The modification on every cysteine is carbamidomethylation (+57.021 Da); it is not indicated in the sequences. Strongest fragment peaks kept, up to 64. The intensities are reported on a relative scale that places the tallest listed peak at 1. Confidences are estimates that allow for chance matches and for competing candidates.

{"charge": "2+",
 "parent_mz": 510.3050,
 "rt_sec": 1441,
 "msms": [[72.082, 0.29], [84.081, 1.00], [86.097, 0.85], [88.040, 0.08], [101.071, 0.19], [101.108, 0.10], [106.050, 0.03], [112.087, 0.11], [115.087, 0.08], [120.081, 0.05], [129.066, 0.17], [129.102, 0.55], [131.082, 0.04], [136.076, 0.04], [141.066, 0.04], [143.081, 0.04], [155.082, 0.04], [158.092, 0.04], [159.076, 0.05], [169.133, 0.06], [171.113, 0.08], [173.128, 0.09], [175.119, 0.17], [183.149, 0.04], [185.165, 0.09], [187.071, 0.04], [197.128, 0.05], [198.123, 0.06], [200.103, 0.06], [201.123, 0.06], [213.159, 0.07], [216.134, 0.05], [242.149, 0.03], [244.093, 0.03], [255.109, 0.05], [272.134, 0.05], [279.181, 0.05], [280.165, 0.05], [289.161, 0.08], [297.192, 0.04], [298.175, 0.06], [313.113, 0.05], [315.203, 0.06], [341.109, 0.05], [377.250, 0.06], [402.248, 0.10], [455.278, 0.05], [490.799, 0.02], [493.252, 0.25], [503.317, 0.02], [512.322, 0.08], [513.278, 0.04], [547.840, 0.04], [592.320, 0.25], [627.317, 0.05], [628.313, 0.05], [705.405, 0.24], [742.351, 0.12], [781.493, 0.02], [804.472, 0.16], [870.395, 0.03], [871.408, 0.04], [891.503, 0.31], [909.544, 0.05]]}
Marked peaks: 175.119 y1 | 493.252 y5 | 592.320 y6 | 705.405 y7 | 804.472 y8 | 891.503 y9 | 216.134 b2 | 315.203 b3 | 158.092 y1-NH3 | 198.123 b2-H2O | 297.192 b3-H2O | 298.175 b3-NH3 | 101.108 a1 | 185.165 internal VL-CO | 213.159 internal VL | 72.082 imm V | 84.081 imm K-NH3 | 86.097 imm L/I | 112.087 imm R-NH3 | 120.081 imm F
First choice: KSVLVGGFGR (prob. 98%)
PTMs: none; Molecular formula: C46H78N14O12; Theoretical neutral mass: 1018.5924 Da; Error: +3.0 ppm; Intensity explained: 58%; Bond coverage: 6 of 9; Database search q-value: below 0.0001; From protein: Peptidase, M16 family (CCNA_03699, A0A0H3CC94); Taxon: Caulobacter vibrioides; Order not shown by the fragments: G6-G9

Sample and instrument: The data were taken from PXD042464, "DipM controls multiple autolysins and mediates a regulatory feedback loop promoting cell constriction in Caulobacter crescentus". The sample analysed here came from Caulobacter vibrioides. Sample details: strain: NA1000 derivative; material: cells; extract: anti-FLAG co-immunoprecipitation after formaldehyde crosslinking. enzyme=trypsin. Instrument used: Q Exactive Plus. Fragmentation used: HCD.